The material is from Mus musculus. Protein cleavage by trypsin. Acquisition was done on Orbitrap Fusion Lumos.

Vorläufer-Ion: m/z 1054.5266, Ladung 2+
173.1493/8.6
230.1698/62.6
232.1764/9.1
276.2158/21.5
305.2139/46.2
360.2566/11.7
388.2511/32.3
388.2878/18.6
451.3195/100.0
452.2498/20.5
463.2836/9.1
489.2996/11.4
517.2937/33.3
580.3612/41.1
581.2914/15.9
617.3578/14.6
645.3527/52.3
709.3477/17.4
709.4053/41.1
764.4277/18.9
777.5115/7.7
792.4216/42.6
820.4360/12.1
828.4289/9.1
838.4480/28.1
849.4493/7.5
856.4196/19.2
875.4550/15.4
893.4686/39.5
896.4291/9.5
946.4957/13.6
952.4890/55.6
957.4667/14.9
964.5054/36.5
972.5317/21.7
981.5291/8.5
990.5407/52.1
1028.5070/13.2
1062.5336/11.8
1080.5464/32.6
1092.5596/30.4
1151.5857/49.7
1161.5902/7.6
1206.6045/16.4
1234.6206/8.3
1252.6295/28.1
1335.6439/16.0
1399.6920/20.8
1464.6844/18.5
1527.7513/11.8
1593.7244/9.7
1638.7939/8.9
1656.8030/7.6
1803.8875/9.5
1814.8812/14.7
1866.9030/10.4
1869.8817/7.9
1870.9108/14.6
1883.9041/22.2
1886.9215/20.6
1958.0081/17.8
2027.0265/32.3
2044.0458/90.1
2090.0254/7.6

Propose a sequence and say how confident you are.
[TMTpro]-M[Oxidation]EQFTAQNEEEK[TMTpro], probability 0.99

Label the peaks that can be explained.
305.2139 -> whole tag, 451.3195 -> y1+, 452.2498 -> b1+, 517.2937 -> b2-CH4SO+, 580.3612 -> y2+, 581.2914 -> b2+, 645.3527 -> b3-CH4SO+, 709.3477 -> b3+, 709.4053 -> y3+, 792.4216 -> b4-CH4SO+, 820.4360 -> y4-H2O+, 828.4289 -> a4+, 838.4480 -> y4+, 856.4196 -> b4+, 893.4686 -> b5-CH4SO+, 952.4890 -> y5+, 957.4667 -> b5+, 964.5054 -> b6-CH4SO+, 1028.5070 -> b6+, 1062.5336 -> y6-H2O+, 1080.5464 -> y6+, 1092.5596 -> b7-CH4SO+, 1151.5857 -> y7+, 1206.6045 -> b8-CH4SO+, 1234.6206 -> y8-H2O+, 1252.6295 -> y8+, 1335.6439 -> b9-CH4SO+, 1399.6920 -> y9+, 1464.6844 -> b10-CH4SO+, 1527.7513 -> y10+, 1593.7244 -> b11-CH4SO+, 1638.7939 -> y11-H2O+, 1656.8030 -> y11+

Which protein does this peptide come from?
Synaptopodin-2 (Synpo2, Q91YE8), residues 495 to 506.

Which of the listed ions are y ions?
y1, y2, y3, y4, y5, y6, y7, y8, y9, y10 and y11.